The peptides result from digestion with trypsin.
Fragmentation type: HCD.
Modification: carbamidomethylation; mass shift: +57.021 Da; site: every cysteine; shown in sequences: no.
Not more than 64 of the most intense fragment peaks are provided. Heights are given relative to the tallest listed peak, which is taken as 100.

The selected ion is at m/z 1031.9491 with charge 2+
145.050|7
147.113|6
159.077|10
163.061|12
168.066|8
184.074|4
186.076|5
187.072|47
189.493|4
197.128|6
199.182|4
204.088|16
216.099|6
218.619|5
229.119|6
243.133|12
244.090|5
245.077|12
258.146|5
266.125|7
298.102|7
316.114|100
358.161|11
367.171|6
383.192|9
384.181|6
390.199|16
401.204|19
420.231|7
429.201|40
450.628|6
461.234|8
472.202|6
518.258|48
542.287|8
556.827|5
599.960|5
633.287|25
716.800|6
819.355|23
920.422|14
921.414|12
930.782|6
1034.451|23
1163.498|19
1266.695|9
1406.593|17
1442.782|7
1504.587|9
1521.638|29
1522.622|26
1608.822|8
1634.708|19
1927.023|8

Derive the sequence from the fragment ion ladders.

From precursor m/z 1031.9491 and charge 2+, the neutral mass comes to 2061.884 Da.

y ladder as read from the C-terminus, with water plus a proton (19.018) as the base:
y1 147.113: +128.095 = K
y3 390.199: +243.086 = a mass that would fit D + Q, or E + N, or G + W
y4 461.234: +71.035 = A
y5 518.258: +57.024 = G
y6 633.287: +115.029 = maybe D
y7 819.355: +186.068 = W
y8 920.422: +101.067 = T
y9 1034.451: +114.029 = N
y10 1163.498: +129.047 = E
y12 1406.593: +243.095 = a mass that would fit D + Q, or E + N, or G + W
y13 1521.638: +115.045 = D
y14 1634.708: +113.070 = L/I
Whole peptide (MH+) minus the last y ion: 428.18 = unidentified residues

Stepping through the b ions from the N-terminus, beginning from a proton (1.007):
b(n) 187.072: +186.065 = a mass that would fit W, or A + D, or E + G
b(n) 316.114: +129.042 = E
b(n) 429.201: +113.087 = L/I
b(n) 542.287: +113.086 = L/I

From these steps alone: <gap 186.065>ELLD<gap 243.095>ENTW<gap 115.029>GA<gap 243.086>K. L stands for leucine or isoleucine, which have the same mass.

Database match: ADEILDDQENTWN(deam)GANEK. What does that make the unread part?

- AD: calculated 186.064, observed 186.065
- DQ: calculated 243.086, observed 243.095
- N(deam): calculated 115.027, observed 115.029
- NE: calculated 243.086, observed 243.086
The whole peptide comes to 2061.876 Da, against 2061.884 measured.

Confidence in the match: firm
Ion assignments: 316.11 = b3, 518.26 = y5, 187.07 = b2, 429.20 = b4, 1521.64 = y13, 633.29 = y6, 819.36 = y7, 1034.45 = y9, 1634.71 = y14, 401.20 = a4, 1163.50 = y10, 1406.59 = y12, 390.20 = y3, 920.42 = y8, 245.08 = int DE, 243.13 = int EI, 358.16 = int DEI, 159.08 = a2, 1504.59 = y13-NH3, 542.29 = b5, 461.23 = y4, 298.10 = b3-H2O, 147.11 = y1, 472.20 = int LDDQ, 216.10 = int NT, 229.12 = int LD, 258.15 = y2-H2O